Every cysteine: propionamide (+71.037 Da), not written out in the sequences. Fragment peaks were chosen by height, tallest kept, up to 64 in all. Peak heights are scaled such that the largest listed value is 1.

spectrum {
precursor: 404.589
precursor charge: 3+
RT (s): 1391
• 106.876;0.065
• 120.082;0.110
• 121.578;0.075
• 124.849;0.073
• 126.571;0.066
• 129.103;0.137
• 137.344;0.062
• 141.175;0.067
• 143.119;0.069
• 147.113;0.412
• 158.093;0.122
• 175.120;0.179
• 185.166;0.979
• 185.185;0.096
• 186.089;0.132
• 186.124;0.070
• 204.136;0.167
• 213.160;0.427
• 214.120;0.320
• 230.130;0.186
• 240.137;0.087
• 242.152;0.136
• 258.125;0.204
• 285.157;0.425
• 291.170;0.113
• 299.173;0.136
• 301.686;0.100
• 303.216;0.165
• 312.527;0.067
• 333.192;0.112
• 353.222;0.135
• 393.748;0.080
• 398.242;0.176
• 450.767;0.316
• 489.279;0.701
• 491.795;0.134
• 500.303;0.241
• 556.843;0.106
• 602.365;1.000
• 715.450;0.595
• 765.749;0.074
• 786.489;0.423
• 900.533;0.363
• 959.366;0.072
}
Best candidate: VLVNAIIGEKR, 99%
Elemental formula: C54H98N16O15
Calculated mass: 1210.7398 Da
Intensity explained: 74%
Cleavages seen: 9 of 10
Source protein: sulfate adenylyltransferase (SAMN02745219_03055, A0A1M6L4S9)
Observed mass: 1210.745 Da
Peptide ends: one end was not made by the enzyme
Annotation: 158.093 -> y1-NH3 | 175.120 -> y1 | 185.166 -> a2 | 186.089 -> int NA | 186.124 -> int VN-CO | 213.160 -> b2 | 214.120 -> int VN | 285.157 -> int VNA | 299.173 -> int NAI | 301.686 -> y5++ | 303.216 -> y2 | 393.748 -> y7++ | 398.242 -> int LVNA | 450.767 -> y8++ | 489.279 -> y4 | 491.795 -> y9-NH3++ | 500.303 -> y9++ | 556.843 -> y10++ | 602.365 -> y5 | 715.450 -> y6 | 786.489 -> y7 | 900.533 -> y8

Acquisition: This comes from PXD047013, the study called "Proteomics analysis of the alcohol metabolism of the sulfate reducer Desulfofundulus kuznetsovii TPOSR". In terms of species, the sample is from Desulfofundulus sp. TPOSR. Conditions of this sample: strain: TPOSR (DSM 110707); genome: GCF_011393055.1; material: cells; treatment: lactate (20 mM) as electron donor; time: mid-exponential phase. The protease used was trypsin. The peptide ions were fragmented by HCD; the mass spectrometer was Orbitrap Exploris 480.